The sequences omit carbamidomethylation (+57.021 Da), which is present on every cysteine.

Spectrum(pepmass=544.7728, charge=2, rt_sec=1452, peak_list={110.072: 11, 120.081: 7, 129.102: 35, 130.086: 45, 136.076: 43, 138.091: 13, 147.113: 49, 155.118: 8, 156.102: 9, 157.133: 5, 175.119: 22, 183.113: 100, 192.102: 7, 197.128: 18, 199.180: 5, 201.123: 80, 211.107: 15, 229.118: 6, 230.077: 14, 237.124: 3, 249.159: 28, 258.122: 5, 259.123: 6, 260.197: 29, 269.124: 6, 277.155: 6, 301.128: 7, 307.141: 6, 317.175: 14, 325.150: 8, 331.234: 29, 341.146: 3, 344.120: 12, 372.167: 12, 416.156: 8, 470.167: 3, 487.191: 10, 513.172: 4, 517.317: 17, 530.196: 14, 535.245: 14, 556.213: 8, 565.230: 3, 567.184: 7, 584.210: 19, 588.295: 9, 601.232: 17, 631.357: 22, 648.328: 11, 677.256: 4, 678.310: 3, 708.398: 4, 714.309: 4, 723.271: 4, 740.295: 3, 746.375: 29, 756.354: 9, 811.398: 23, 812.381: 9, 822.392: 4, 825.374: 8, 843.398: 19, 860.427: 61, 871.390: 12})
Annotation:
147.113  y1 +K
260.197  y2 +I
331.234  y3 +A
517.317  y4 +W
631.357  y5 +N
860.427  y7 +ND
229.118  b2 +EV
129.102  y1-H2O
130.086  y1-NH3
843.398  y7-NH3
211.107  b2-H2O
325.150  b3-H2O
740.295  b6-H2O
201.123  a2
230.077  internal ND
258.122  internal WA
301.128  internal NW
344.120  internal NDN
372.167  internal NWA
416.156  internal DNW
487.191  internal DNWA
530.196  internal NDNW
Best match: EVNDNWAIK (secure, 99%)
Protein match: NADH dehydrogenase [ubiquinone] iron-sulfur protein 6, mitochondrial (412328, A0A7M7R9S1)
Location: 63-71
Observed mass: 1087.531 Da
Order not fixed by the main ion series: E1-V2, N3-D4

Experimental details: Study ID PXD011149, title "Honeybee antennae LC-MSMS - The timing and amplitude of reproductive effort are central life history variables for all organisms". The biological source of the sample is Apis mellifera. Proteins were cut into peptides with trypsin. The instrument was Q Exactive.